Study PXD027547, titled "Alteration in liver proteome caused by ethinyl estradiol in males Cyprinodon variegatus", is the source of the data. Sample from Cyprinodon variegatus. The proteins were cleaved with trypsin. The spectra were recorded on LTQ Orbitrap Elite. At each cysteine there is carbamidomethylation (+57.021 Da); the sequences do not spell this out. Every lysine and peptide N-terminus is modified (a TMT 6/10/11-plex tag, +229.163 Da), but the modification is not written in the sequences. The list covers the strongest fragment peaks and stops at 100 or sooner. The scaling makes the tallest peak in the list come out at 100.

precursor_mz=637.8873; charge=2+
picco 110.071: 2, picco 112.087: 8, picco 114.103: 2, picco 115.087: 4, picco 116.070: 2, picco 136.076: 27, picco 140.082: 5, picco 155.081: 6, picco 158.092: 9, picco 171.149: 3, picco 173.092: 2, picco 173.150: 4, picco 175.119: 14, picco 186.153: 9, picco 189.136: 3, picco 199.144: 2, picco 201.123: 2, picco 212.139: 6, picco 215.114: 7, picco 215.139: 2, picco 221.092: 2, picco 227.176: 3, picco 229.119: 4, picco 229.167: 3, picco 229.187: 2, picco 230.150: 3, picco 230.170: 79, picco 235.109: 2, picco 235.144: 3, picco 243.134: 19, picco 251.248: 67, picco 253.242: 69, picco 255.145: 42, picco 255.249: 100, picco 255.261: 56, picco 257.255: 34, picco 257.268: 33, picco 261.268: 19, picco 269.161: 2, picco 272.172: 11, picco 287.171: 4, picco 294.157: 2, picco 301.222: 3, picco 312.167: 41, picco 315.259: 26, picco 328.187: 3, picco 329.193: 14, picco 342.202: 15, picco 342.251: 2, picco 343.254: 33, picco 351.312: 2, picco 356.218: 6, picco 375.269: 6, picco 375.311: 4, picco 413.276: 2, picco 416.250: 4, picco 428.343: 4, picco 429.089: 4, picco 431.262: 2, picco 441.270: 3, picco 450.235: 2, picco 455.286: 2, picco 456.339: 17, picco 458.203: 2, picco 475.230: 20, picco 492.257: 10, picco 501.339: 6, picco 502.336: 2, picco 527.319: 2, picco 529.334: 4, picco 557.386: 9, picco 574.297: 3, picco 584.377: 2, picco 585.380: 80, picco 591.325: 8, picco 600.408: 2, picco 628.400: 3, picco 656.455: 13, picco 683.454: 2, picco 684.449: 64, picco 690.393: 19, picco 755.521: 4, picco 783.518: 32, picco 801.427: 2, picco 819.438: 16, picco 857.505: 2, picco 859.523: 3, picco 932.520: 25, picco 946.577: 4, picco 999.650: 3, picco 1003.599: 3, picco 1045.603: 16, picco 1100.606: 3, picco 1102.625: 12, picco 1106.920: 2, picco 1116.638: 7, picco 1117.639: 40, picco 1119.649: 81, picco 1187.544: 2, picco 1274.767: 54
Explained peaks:
112.087,imm(R-NH3)
136.076,imm(Y)
158.092,y1-NH3
175.119,y1
230.170,whole tag
255.145,y2-NH3
272.172,y2
312.167,y3-NH3
315.259,a1
328.187,int(EVV)
329.193,y3
342.202,int(LEV)
343.254,b1
428.343,a2
441.270,int(LEVV)
456.339,b2
475.230,y4-NH3
492.257,y4
557.386,a3
574.297,y5-NH3
585.380,b3
591.325,y5
656.455,a4
684.449,b4
690.393,y6
755.521,a5
783.518,b5
801.427,y7-H2O
819.438,y7
932.520,y8
946.577,b6
1003.599,b7
1274.767,precursor
Peptide candidates:
* LLEVVYGPR | 99%
Modified residues: only the fixed ones | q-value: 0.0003 | Neutral mass: 1273.760 Da